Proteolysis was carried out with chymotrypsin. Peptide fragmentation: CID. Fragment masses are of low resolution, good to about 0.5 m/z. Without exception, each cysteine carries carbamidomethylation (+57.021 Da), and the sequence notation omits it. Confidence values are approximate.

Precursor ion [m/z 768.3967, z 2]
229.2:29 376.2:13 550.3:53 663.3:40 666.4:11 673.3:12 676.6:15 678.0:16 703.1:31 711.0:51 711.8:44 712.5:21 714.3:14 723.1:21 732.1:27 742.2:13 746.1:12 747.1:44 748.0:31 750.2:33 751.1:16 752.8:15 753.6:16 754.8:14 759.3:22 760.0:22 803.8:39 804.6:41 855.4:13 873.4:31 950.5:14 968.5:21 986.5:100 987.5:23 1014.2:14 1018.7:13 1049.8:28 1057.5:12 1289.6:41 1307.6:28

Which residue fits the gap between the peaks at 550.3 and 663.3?
Gap 113.0: leucine or isoleucine (L/I), residue mass 113.1.

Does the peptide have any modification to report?
Modifications to report: none.

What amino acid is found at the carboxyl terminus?
Residue: leucine or isoleucine (L/I).

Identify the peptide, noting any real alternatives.
- VEELDSSLISSFPL 0.99

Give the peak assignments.
* 376.2 = y3 +FPL
* 550.3 = y5 +SS
* 663.3 = y6 +I
* 950.5 = y9 +SSL
* 673.3 = b6
* 873.4 = b8 +SL
* 986.5 = b9 +I
* 742.2 = b7-H2O
* 855.4 = b8-H2O
* 968.5 = b9-H2O
* 1289.6 = b12-H2O
* 229.2 = y2 or b2
* 1307.6 = y12 or b12
* 759.3 = precursor-H2O^2+
* 987.5 = b9 isotope

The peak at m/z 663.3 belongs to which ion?
m/z 663.3 = y6; the last 6 residues (ISSFPL), charge 1+.

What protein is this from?
Glutathione S-transferase A1 (GSTA1, P08263), residues 167 to 180 (shared; other genes: 2).